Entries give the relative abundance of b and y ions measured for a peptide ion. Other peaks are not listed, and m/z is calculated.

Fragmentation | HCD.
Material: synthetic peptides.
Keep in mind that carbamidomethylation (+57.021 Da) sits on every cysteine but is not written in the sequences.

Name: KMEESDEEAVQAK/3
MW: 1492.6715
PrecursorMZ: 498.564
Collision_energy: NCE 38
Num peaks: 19
147.113 28 y1
218.150 71 y2
223.142 4 y4++
258.661 2 y5++
260.143 16 b2
303.134 1 b5++
346.208 57 y3
389.185 22 b3
445.277 76 y4
516.314 100 y5
518.228 20 b4
605.260 13 b5
645.357 39 y6
720.287 59 b6
774.399 7 y7
849.329 22 b7
889.426 1 y8
978.372 10 b8
1049.409 3 b9

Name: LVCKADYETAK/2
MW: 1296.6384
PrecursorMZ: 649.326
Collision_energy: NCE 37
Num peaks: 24
147.113 52 y1
213.160 38 b2
218.150 43 y2
319.198 53 y3
373.190 15 b3
448.240 18 y4
463.235 13 y8++
490.231 1 b8++
501.285 2 b4
540.755 1 b9++
543.250 54 y9++
572.323 7 b5
576.274 1 b10++
592.784 11 y10++
611.304 51 y5
687.349 6 b6
726.330 35 y6
797.368 100 y7
925.463 42 y8
979.455 3 b8
1080.503 1 b9
1085.493 45 y9
1151.540 1 b10
1184.562 4 y10

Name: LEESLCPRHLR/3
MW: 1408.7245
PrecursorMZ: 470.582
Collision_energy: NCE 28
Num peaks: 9
175.119 4 y1
243.134 13 b2
339.712 2 y5++
372.177 1 b3
419.727 3 y6++
476.269 5 y7++
519.785 20 y8++
584.306 100 y9++
648.828 52 y10++

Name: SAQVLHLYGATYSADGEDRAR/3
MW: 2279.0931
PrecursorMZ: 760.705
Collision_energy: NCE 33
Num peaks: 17
159.076 28 b2
175.119 43 y1
201.632 19 y3++
287.135 43 b3
352.178 65 y6++
386.203 32 b4
402.257 13 y3
620.781 15 y11++
636.346 23 b6
684.811 25 y13++
703.348 29 y6
766.342 100 y14++
822.884 68 y15++
882.415 16 b17++
891.414 91 y16++
947.956 74 y17++
997.490 23 y18++

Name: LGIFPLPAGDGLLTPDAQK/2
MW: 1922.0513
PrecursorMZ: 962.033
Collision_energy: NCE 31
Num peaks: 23
147.113 6 y1
171.113 10 b2
275.171 4 y2
284.197 60 b3
346.208 9 y3
431.265 11 b4
528.318 17 b5
558.288 53 y5
641.402 13 b6
641.836 61 y13++
659.336 19 y6
698.378 6 y14++
746.904 22 y15++
772.420 12 y7
820.438 22 y16++
942.525 22 y9
981.540 4 b10
1057.552 6 y10
1114.574 19 y11
1185.611 7 y12
1282.664 100 y13
1395.748 11 y14
1492.801 47 y15

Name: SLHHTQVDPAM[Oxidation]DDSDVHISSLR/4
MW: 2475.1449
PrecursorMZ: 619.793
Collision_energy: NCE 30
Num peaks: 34
175.119 15 y1
201.123 14 b2
338.182 11 b3
352.677 35 b6++
356.709 19 y6++
375.235 8 y3
402.212 16 b7++
406.243 32 y7++
459.725 97 b8++
462.267 47 y4
475.241 12 b4
507.272 9 y9++
508.251 21 b9++
520.244 100 y14+++
543.770 11 b10++
558.586 10 y15+++
564.786 13 y10++
575.351 33 y5
617.288 46 b11++
622.299 29 y11++
695.817 51 y12++
704.347 21 b6
712.410 25 y6
731.336 27 y13++
759.350 7 y20+++
779.862 93 y14++
803.416 11 b7
811.478 10 y7
918.443 57 b8
926.505 4 y8
1013.537 9 y9
1128.564 4 y10
1233.568 5 b11
1243.591 5 y11

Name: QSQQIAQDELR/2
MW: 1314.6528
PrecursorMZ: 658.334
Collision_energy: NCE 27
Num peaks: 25
175.119 7 y1
216.098 10 b2
288.203 12 y2
330.669 1 y5++
344.156 21 b3
366.188 1 y6++
417.246 11 y3
422.730 1 y7++
472.215 9 b4
486.759 2 y8++
532.273 19 y4
550.788 4 y9++
585.299 6 b5
594.304 2 y10++
656.336 2 b6
660.331 28 y5
731.368 100 y6
784.395 1 b7
844.452 32 y7
899.422 1 b8
972.511 18 y8
1028.464 1 b9
1100.569 9 y9
1141.548 1 b10
1187.601 3 y10

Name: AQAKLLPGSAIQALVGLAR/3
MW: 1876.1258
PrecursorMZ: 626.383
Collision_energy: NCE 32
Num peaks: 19
175.119 19 y1
200.103 12 b2
246.156 8 y2
359.240 7 y3
416.262 71 y4
433.758 17 b9++
469.277 25 b10++
512.319 12 b5
515.330 65 y5
525.819 14 b11++
589.848 9 b12++
625.403 58 b6
626.872 59 y13++
628.414 63 y6
699.451 96 y7
827.510 100 y8
937.547 75 b10
940.594 15 y9
1050.631 18 b11

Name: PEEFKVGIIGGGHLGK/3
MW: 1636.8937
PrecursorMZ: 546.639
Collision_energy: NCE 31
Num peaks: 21
147.113 35 y1
204.134 22 y2
227.103 43 b2
313.174 7 y7++
317.218 14 y3
356.145 10 b3
365.692 7 b6++
369.716 16 y8++
394.203 8 b7++
450.745 22 b8++
503.214 13 b4
507.287 13 b9++
625.342 100 y7
631.309 16 b5
641.885 14 y13++
661.349 18 b13++
738.426 42 y8
770.928 43 y15++
900.483 18 b8
908.531 25 y10
1007.600 12 y11

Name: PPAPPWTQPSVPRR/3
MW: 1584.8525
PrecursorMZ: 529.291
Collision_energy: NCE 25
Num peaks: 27
175.119 6 y1
195.113 9 b2
214.640 3 y3++
264.174 1 y4++
266.150 22 b3
331.220 1 y2
356.217 13 y6++
363.203 3 b4
420.246 3 y7++
428.273 12 y3
460.255 1 b5
470.770 2 y8++
527.341 1 y4
563.809 2 y9++
612.336 31 y10++
614.373 2 y5
646.335 5 b6
660.862 90 y11++
696.381 42 y12++
706.378 4 b13++
711.426 13 y6
744.907 100 y13++
747.382 4 b7
839.485 1 y7
875.441 6 b8
1059.526 1 b10
1158.594 1 b11

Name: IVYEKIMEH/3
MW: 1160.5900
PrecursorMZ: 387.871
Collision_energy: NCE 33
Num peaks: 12
156.077 100 y1
213.160 6 b2
285.119 19 y2
329.173 6 y5++
393.694 1 y6++
416.160 29 y3
475.226 11 y7++
529.244 23 y4
633.361 2 b5
657.339 23 y5
786.381 13 y6
949.445 5 y7